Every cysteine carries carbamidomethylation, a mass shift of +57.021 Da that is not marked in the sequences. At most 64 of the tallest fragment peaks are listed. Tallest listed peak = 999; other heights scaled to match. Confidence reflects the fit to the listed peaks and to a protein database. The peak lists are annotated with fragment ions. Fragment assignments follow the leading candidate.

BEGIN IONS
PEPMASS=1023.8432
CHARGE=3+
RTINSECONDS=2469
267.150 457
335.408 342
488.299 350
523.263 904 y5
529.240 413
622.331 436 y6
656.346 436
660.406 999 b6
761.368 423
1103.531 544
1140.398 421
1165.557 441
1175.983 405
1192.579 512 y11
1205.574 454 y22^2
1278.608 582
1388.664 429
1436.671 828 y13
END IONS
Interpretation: KITAFVPGDGCLNFIDENDEVLVSGFGR
Confidence in the match: uncertain

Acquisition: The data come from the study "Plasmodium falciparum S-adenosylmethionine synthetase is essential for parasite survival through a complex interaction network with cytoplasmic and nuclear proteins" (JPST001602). Peptides were generated by digestion with trypsin. The method of fragmentation was HCD.